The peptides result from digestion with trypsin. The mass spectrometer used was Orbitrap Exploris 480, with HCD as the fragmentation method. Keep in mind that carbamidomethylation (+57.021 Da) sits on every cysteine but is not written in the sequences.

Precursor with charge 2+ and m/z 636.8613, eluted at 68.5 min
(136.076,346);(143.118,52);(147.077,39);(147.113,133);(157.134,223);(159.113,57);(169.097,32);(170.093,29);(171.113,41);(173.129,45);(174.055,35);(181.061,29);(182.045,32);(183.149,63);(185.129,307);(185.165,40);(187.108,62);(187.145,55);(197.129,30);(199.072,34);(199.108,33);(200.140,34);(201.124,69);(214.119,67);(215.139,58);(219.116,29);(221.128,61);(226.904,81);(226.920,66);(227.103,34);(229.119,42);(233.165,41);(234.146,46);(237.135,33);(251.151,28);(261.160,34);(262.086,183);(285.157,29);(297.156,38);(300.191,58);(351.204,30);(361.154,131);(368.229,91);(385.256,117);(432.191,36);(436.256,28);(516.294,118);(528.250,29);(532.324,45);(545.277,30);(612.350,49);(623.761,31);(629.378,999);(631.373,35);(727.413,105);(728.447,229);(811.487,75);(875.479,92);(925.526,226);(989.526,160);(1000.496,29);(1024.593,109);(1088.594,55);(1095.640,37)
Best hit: LAVNM[Oxidation]VPFPRL, confident, 99%
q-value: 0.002
Specificity: one end was not made by the enzyme
Residues whose order the peaks leave open: L1-A2, P9-L11
Fragment matches: 629.38 is y5+; 185.13 is b2+; 728.45 is y6+; 925.53 is y8-CH4SO+; 157.13 is a2+; 262.09 is internal NM[Oxidation]; 989.53 is y8+; 361.15 is internal VNM[Oxidation]; 385.26 is y3+; 1024.59 is y9-CH4SO+; 875.48 is y7+; 368.23 is y3-NH3+; 811.49 is y7-CH4SO+; 214.12 is internal VN; 1088.59 is y9+; 143.12 is internal AV-CO; 612.35 is y5-NH3+; 532.32 is y4+; 171.11 is internal AV; 1095.64 is y10-CH4SO+; 432.19 is internal AVNM[Oxidation]; 545.28 is b5+; 197.13 is internal VP; 528.25 is b5-NH3+; 285.16 is internal AVN